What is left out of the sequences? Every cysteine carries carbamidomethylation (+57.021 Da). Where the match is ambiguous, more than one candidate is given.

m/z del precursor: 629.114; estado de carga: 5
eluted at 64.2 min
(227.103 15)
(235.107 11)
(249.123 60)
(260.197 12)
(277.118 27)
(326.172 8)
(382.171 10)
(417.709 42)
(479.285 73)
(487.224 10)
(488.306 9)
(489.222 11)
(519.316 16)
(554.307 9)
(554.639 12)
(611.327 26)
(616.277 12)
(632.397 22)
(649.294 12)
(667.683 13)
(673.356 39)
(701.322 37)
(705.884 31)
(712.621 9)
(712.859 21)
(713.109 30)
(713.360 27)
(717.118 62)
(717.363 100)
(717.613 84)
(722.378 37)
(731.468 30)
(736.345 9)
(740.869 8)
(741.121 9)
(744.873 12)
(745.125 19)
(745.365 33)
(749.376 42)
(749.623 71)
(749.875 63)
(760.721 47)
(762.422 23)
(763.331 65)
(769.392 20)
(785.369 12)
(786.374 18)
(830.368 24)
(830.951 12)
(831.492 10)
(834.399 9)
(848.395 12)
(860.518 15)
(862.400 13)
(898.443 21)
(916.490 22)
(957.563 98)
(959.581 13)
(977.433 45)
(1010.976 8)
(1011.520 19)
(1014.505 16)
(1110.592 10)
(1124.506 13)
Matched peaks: 227.103 [PE internal]; 249.123 [a2]; 260.197 [y2]; 277.118 [b2]; 326.172 [PEV internal]; 382.171 [b6^2+]; 479.285 [y9^2+]; 487.224 [TRDN internal]; 489.222 [b8^2+]; 519.316 [y5]; 554.307 [y15^3+]; 554.639 [y15^3+ isotope]; 611.327 [y17^3+]; 632.397 [y6]; 649.294 [b5]; 673.356 [y18^3+]; 705.884 [y13^2+]; 722.378 [y19^3+]; 731.468 [y7]; 760.721 [y20^3+]; 762.422 [y14^2+]; 763.331 [b6]; 830.951 [y15^2+]; 860.518 [y8]; 862.400 [b7]; 916.490 [y17^2+]; 957.563 [y9]; 977.433 [b8]; 1124.506 [b9]
First choice: FETRDNVDFWGNHLTQSHPEVLGTTIK [0.99]
Modifications: none

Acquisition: Sample from Homo sapiens. Sample conditions: strain: U2OS; treatment: hydroxyurea; time: 24 h; extract: His10-SUMO-2 conjugate purification (denaturing). Protein cleavage by trypsin. Fragmentation method: HCD.